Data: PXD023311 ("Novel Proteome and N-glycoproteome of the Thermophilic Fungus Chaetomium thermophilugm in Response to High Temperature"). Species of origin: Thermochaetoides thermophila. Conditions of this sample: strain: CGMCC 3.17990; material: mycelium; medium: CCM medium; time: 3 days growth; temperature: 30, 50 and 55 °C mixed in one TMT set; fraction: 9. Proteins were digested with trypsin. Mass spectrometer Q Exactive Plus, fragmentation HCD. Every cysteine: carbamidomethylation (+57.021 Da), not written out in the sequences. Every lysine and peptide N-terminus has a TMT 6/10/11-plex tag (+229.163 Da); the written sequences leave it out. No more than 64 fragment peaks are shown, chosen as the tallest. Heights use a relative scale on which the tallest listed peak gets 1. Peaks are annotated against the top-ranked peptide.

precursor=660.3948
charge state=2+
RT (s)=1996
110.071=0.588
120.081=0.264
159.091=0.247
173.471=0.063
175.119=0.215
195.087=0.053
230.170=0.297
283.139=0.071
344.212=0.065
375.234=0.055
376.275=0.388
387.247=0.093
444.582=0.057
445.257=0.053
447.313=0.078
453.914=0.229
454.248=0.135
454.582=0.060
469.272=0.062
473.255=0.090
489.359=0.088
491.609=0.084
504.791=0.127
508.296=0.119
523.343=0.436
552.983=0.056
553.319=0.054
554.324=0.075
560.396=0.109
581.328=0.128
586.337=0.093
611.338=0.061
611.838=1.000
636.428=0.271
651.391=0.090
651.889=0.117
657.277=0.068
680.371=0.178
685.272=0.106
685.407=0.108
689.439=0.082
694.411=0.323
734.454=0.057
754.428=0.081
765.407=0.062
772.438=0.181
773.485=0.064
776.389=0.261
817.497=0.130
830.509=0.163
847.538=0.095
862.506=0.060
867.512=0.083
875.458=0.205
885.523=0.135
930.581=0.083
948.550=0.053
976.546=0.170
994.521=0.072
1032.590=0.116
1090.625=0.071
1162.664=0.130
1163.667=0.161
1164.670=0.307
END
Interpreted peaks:
- 175.119: y1
- 734.454: y6
- 847.538: y7
- 344.212: b1
- 473.255: b2
- 586.337: b3
- 685.407: b4
- 772.438: b5
- 885.523: b6
- 1032.590: b7
- 830.509: y7-NH3
- 754.428: b5-H2O
- 867.512: b6-H2O
- 445.257: a2
- 651.391: prec-H2O++
- 651.889: prec-NH3++
- 120.081: imm. F
- 230.170: tag ion
Proposed sequence: NELVSIFLR (99%)
Mods: only the fixed ones
Monoisotopic mass: 1318.7812 Da
Precursor error: -4.6 ppm
Intensity explained: 24%
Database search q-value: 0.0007
Order not fixed by the main ion series: none